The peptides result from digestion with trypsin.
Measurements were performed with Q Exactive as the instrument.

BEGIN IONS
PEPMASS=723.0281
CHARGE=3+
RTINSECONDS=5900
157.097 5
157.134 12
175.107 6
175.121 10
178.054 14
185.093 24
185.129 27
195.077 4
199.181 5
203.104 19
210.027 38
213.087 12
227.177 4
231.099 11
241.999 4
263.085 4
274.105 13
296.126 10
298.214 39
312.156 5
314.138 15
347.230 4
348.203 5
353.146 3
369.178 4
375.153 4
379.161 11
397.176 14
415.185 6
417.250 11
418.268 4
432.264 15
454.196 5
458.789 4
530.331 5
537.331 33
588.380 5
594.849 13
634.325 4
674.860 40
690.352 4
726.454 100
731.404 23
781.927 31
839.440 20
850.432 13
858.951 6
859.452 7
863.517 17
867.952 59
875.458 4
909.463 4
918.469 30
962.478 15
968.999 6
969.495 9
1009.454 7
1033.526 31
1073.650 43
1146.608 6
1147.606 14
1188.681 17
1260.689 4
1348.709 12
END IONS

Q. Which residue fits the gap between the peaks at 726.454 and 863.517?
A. Between the peaks lies a gap of 137.063, matching histidine (H), for which the residue mass is 137.059.

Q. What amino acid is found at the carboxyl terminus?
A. It is arginine (R).

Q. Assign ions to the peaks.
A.
- 175.121: y1
- 199.181: int(IL-CO)
- 203.104: a2
- 213.087: b2-H2O
- 227.177: int(IL)
- 231.099: b2
- 274.105: int(TGD)
- 314.138: b3-H2O
- 348.203: int(PLH)
- 375.153: int(TTGD)
- 415.185: b4-H2O
- 417.250: y3
- 432.264: y7^2+
- 530.331: y4
- 537.331: y9^2+
- 594.849: y10^2+
- 674.860: y11^2+
- 726.454: y6
- 731.404: y12^2+
- 781.927: y13^2+
- 839.440: y14^2+
- 858.951: y15-H2O^2+
- 859.452: y15-H2O^2+ isotope
- 863.517: y7
- 867.952: y15^2+
- 909.463: y16-H2O^2+
- 918.469: y16^2+
- 968.999: y17^2+
- 969.495: y17^2+ isotope
- 1073.650: y9
- 1188.681: y10
- 1348.709: y11

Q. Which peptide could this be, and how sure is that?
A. ETTTGDTLC[Carbamidomethyl]DPLHPVILER
Match probability: 99%
Probable second peptide in the scan: ALLIASDGDGLALSK, charge 2, m/z 722.41; its peaks: b2 185.129, b3 298.214, y3 347.230, y4 418.268, y9 875.458, y11 1033.526, y12 1146.608